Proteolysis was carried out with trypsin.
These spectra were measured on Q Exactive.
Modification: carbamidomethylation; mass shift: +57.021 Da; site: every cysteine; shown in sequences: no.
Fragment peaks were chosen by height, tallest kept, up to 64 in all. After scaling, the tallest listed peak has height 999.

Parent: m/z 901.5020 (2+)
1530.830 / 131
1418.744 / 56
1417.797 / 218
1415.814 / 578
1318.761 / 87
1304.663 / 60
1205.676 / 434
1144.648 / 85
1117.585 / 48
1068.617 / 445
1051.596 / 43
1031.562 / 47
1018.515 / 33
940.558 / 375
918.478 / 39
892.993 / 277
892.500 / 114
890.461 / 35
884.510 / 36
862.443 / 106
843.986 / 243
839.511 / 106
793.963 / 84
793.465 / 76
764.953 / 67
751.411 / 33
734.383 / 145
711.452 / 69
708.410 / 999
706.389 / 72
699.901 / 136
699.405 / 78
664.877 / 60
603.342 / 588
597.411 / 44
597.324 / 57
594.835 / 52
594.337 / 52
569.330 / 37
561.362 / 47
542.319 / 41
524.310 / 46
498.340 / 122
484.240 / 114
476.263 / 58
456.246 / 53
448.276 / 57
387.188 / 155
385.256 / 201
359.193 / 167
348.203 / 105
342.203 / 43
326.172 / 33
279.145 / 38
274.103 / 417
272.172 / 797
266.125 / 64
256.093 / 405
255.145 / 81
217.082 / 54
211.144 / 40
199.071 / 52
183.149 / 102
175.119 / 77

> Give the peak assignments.
175.119: y_1 | 183.149: internal-LP-CO | 199.071: b_2-H2O | 211.144: internal-LP | 217.082: b_2 | 255.145: y_2-NH3 | 256.093: b_3-H2O | 266.125: internal-HQ | 272.172: y_2 | 274.103: b_3 | 348.203: internal-PIH | 359.193: a_4 | 385.256: y_3 | 387.188: b_4 | 456.246: a_5 | 476.263: internal-PIHQ | 484.240: b_5 | 498.340: y_4 | 569.330: a_6 | 594.337: y_10-H2O++ | 594.835: y_10-NH3++ | 597.324: b_6 | 597.411: y_5 | 603.342: y_10++ | 699.405: y_12-H2O++ | 699.901: y_12-NH3++ | 706.389: a_7 | 708.410: y_12++ | 711.452: y_6 | 734.383: b_7 | 764.953: y_13++ | 793.465: y_14++ | 793.963: y_14++ iso1 | 839.511: y_7 | 843.986: y_15++ | 862.443: b_8 | 892.500: precursor-H2O++ | 892.993: precursor-NH3++ | 940.558: y_8 | 1051.596: y_9-NH3 | 1068.617: y_9 | 1205.676: y_10 | 1304.663: b_12 | 1318.761: y_11 | 1415.814: y_12 | 1530.830: b_14

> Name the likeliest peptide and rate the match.
DTGLPIHQTQNVLIPR, 0.99

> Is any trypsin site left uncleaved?
Zero.

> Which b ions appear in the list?
b2, b3, b4, b5, b6, b7, b8, b12 and b14.